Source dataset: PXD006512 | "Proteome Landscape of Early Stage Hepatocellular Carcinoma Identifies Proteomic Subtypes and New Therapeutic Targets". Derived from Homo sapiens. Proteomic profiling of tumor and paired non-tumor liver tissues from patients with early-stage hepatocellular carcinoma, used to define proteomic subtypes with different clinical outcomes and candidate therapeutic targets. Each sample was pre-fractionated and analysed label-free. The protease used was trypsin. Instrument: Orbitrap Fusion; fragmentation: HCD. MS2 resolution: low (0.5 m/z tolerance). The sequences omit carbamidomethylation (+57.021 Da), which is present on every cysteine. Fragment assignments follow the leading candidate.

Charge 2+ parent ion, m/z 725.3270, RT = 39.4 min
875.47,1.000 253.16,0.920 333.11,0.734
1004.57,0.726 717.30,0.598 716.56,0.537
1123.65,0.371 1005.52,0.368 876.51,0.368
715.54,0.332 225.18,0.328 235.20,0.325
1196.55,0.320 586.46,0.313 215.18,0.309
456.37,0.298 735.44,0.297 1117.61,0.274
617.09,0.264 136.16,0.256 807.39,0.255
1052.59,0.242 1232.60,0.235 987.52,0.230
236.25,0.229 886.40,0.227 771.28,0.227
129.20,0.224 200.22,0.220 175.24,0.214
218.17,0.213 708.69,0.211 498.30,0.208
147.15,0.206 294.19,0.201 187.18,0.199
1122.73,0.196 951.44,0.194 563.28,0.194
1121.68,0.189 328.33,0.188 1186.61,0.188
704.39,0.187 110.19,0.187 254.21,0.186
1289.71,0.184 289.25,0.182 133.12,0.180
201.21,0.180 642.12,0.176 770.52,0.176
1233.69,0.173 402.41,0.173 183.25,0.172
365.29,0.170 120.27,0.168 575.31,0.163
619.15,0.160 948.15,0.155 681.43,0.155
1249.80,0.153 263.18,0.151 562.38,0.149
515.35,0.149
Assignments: {"a1": 133.12, "y1": 175.24, "b2": 218.17, "y2": 289.25, "b3": 333.11, "y3": 402.41, "y4": 515.35, "b5": 575.31, "y5": 586.46, "y10 2+": 617.09, "y6": 715.54, "prec-H2O 2+": 716.56, "b6": 735.44, "y7": 875.47, "y7 isotope": 876.51, "y8-NH3": 987.52, "y8": 1004.57, "y8 isotope": 1005.52, "y9": 1117.61, "y10": 1232.60, "y10 isotope": 1233.69, "y11": 1289.71}
Candidates, best first:
  CGDLECEALINR, 99%
PTMs: only the fixed ones
Chemical formula: C57H96N18O22S2
Calculated mass: 1448.6388 Da
Intensity explained: 42%
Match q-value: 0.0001
From protein: Melanoma inhibitory activity protein 2 (MIA2, Q96PC5)
Location: 32-43
Species: Homo sapiens
Neutral mass: 1448.639 Da
Order not shown by the fragments: none